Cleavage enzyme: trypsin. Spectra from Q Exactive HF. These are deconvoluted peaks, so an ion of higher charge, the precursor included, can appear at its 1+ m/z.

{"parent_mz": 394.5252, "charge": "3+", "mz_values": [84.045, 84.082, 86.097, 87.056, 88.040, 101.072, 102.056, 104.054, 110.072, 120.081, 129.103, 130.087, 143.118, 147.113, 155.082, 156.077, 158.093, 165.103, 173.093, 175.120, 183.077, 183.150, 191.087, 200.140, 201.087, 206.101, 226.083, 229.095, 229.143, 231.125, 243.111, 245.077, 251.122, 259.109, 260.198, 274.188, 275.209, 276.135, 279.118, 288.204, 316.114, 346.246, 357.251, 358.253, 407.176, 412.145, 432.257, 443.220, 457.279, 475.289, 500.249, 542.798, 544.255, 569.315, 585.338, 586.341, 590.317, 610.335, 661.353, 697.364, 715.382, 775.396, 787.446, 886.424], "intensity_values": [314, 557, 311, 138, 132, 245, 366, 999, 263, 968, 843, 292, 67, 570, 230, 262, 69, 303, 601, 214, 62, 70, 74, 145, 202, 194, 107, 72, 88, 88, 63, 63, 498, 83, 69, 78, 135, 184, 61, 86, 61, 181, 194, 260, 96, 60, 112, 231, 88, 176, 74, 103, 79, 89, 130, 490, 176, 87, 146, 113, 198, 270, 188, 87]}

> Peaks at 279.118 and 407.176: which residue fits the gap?
The spacing comes out at 128.058. That corresponds to glutamine (Q), residue mass 128.059.

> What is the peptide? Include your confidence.
MFQNADEAKK
ID confidence: 99%

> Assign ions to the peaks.
imm(E-18) at 84.045, imm(K-17) at 84.082, imm(N) at 87.056, imm(D) at 88.040, imm(Q) at 101.072, imm(E) at 102.056, imm(M) at 104.054, imm(F) at 120.081, y1-18 at 129.103, y1-17 at 130.087, y1 at 147.113, y4-18^2+ at 229.143, a2 at 251.122, y2 at 275.209, b2 at 279.118, ADE internal at 316.114, y3 at 346.246, b3 at 407.176, y4-18 at 457.279, y4 at 475.289, y5 at 590.317, y6 at 661.353, y7 at 775.396, y8-17 at 886.424

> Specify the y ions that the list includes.
y1, y2, y3, y4, y5, y6 and y7.

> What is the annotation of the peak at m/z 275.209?
That peak, m/z 275.209, is y2: the last 2 residues (KK), charge 1+.

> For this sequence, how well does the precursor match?
The calculated m/z is 394.5255, so the error is -0.7 ppm.

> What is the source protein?
Glutamine synthetase (glnA3, A0ABY3Z7X3), residues 1 to 10.